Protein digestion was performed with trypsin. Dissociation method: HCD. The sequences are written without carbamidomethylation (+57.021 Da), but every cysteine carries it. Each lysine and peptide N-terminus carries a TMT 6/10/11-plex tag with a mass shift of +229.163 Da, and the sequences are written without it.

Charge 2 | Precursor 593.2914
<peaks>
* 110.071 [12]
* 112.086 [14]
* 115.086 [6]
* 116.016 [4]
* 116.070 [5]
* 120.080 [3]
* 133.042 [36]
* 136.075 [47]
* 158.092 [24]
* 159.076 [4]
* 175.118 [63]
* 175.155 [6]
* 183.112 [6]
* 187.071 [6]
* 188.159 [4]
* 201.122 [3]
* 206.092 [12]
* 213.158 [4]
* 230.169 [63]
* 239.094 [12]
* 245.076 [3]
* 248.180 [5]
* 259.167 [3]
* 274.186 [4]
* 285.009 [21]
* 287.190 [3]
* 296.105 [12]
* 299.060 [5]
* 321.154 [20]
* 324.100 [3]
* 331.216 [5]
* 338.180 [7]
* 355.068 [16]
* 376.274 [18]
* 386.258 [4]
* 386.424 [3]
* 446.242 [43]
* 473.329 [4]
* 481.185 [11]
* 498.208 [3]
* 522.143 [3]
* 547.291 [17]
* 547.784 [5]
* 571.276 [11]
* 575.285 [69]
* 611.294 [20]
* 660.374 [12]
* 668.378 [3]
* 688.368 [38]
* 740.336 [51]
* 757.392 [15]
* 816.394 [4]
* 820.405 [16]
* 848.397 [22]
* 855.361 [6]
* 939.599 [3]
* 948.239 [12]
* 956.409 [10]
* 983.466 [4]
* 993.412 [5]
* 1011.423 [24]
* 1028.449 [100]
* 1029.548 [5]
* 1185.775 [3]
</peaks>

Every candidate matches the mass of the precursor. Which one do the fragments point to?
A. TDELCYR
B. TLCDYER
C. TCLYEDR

Final answer: A, TDELCYR.

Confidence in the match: confident
Peak identities: y_1 175.118; y_2 338.180; y_3 498.208; y_4 611.294; y_5 740.336; y_6 855.361; b_1 331.216; b_2 446.242; b_3 575.285; b_4 688.368; b_5 848.397; y_1-NH3 158.092; y_2-NH3 321.154; y_3-NH3 481.185; a_3 547.291; a_4 660.374; a_5 820.405; int(DE) 245.076; int(CY-CO) 296.105; int(CY) 324.100; imm. R-NH3 112.086; imm. C(cam) 133.042; imm. Y 136.075; cleaved tag 230.169